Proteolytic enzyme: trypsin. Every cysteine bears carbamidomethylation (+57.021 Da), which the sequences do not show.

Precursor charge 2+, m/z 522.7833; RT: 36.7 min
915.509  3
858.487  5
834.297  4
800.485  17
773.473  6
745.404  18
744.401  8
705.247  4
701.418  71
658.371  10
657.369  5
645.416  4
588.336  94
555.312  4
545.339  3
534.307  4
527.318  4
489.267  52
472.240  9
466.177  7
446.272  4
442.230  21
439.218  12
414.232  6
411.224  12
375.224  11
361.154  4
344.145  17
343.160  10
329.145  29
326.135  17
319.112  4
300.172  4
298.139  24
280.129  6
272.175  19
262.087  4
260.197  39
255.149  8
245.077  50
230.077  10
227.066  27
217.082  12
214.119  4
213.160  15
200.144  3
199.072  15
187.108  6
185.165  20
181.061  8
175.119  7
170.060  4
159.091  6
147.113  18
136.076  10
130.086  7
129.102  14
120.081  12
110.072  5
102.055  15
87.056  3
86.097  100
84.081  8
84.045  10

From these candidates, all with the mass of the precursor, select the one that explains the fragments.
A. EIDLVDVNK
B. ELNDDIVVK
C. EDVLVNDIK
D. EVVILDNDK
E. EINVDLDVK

C; EDVLVNDIK. Counting the matched b and y ions gives 2 for A, 2 for B, 10 for C, 2 for D and 2 for E.

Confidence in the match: near certain
Peak assignments: 84.045: imm(E-18), 84.081: imm(K-17), 86.097: imm(L/I), 87.056: imm(N), 102.055: a1, 129.102: y1-18, 130.086: y1-17, 147.113: y1, 185.165: int. VL-28, 213.160: int. VL, 214.119: int. VN, 217.082: a2, 227.066: b2-18, 230.077: int. ND, 245.077: b2, 260.197: y2, 326.135: b3-18, 329.145: int. VND, 343.160: int. NDI, 344.145: b3, 375.224: y3, 439.218: b4-18, 442.230: int. LVND, 472.240: y4-17, 489.267: y4, 588.336: y5, 701.418: y6, 800.485: y7, 915.509: y8